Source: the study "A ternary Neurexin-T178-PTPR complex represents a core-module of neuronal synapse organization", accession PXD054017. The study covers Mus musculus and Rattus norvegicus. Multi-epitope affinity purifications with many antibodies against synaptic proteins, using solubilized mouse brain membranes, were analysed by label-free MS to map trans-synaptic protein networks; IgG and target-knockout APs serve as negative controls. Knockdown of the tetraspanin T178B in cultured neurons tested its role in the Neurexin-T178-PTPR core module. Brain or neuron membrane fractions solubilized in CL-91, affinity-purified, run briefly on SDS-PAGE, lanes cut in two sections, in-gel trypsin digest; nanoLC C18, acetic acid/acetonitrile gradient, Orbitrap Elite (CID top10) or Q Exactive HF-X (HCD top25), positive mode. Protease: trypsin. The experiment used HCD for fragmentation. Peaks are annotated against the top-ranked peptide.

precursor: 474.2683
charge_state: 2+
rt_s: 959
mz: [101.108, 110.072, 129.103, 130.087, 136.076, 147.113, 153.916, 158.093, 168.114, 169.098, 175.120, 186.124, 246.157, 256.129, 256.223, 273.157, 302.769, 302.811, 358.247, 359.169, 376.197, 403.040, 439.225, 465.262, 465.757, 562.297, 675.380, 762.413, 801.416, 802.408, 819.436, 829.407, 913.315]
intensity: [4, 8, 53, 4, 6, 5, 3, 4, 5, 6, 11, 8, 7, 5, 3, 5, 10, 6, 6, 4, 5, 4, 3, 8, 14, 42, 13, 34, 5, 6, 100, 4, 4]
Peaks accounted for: 175.120 -> y1 +R, 376.197 -> y3 +NS, 562.297 -> y5 +SV, 675.380 -> y6 +I, 762.413 -> y7 +S, 819.436 -> y8 +G, 186.124 -> b2 +KG, 273.157 -> b3 +S, 158.093 -> y1-NH3, 359.169 -> y3-NH3, 802.408 -> y8-NH3, 168.114 -> b2-H2O, 169.098 -> b2-NH3, 256.129 -> b3-NH3, 101.108 -> a1, 465.262 -> parent-H2O++, 465.757 -> parent-NH3++
Peptide candidates:
1) KGSISVNSR - 0.99
PTMs: none; Chemical formula: C38H70N14O14; Mass error: +2.6 ppm; Explained intensity: 68%; Backbone bonds with an ion: 6 of 8; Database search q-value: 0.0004; Neutral mass: 946.522 Da; Order taken from the database: S5-V6, N7-S8